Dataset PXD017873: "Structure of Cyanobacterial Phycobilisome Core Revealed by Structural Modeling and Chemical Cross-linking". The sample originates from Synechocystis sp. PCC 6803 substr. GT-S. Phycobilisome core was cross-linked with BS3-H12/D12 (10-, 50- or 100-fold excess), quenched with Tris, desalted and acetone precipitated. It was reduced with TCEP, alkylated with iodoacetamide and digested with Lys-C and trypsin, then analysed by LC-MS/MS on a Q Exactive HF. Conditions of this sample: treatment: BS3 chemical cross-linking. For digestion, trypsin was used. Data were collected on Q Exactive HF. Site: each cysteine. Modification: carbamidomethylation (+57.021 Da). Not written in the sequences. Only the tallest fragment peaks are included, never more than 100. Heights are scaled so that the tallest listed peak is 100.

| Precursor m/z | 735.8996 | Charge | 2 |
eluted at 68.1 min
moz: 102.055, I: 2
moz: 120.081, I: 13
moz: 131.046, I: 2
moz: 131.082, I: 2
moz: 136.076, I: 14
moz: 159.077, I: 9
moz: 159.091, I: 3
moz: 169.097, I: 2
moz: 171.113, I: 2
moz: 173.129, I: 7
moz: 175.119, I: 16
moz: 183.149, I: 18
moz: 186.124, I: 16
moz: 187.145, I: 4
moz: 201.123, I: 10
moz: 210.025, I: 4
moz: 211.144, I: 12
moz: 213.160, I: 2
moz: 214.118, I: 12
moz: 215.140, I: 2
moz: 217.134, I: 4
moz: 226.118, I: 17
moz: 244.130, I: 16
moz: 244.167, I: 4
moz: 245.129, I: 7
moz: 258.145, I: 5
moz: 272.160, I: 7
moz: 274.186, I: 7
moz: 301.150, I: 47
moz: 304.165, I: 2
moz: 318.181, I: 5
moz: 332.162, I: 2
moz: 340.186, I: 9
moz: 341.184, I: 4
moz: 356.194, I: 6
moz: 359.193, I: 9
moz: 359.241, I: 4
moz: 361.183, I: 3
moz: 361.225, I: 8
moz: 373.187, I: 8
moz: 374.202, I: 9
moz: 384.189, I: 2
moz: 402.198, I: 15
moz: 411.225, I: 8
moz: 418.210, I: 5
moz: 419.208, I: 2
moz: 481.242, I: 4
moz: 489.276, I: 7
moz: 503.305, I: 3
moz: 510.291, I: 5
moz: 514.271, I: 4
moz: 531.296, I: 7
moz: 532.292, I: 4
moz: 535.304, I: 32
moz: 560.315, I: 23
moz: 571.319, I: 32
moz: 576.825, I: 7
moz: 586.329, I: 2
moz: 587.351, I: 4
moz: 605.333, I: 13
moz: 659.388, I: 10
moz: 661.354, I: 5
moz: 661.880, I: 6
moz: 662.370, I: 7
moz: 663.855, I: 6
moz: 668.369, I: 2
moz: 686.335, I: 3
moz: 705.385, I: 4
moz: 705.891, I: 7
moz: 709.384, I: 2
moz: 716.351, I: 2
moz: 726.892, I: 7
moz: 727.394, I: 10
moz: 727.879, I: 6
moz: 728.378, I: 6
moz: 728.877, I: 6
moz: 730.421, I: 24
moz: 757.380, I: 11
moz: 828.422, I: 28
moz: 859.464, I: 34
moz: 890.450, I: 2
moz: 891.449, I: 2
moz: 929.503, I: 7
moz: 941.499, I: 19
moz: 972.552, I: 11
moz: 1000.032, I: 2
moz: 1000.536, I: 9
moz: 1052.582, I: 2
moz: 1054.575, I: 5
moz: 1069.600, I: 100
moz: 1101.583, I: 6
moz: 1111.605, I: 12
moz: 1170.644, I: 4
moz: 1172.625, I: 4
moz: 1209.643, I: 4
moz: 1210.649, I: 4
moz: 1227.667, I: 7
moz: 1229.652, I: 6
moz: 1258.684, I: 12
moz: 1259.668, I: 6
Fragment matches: [(1069.600, "y10"), (301.150, "b3"), (859.464, "y8"), (535.304, "y10++"), (730.421, "y7"), (560.315, "y5"), (183.149, "internal PI-CO"), (226.118, "b2-H2O"), (244.130, "b2"), (175.119, "y1"), (402.198, "b4"), (605.333, "y12-H2O++"), (211.144, "internal PI"), (972.552, "y9"), (659.388, "y6"), (727.394, "prec-NH3++"), (374.202, "a4"), (159.077, "internal GT"), (340.186, "internal PIE"), (411.225, "internal PIEA"), (1227.667, "y12"), (272.160, "internal LGT"), (274.186, "y2"), (576.825, "y11-H2O++"), (489.276, "y4"), (662.370, "y13-NH3++"), (726.892, "prec-H2O++"), (661.880, "y13-H2O++"), (510.291, "internal PIEAV"), (1170.644, "y11"), (1210.649, "y12-NH3"), (481.242, "b5-H2O"), (131.046, "b1"), (384.189, "b4-H2O"), (102.055, "immonium E"), (131.082, "internal GT-CO"), (1052.582, "y10-NH3"), (171.113, "internal LG")]
Best match: [+43.0058]-SLGTPIEAVAQSVR
Reliability: fairly confident
Modified residues: carbamylation on the N-terminus
Molecular formula: C62H107N19O22
Precursor mass error: +0.6 ppm
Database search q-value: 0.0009
Source protein: Allophycocyanin alpha chain (apcA, Q01951)
Location: 118-131
Organism: Synechocystis sp.
Stretches of unproven order: Q11-S12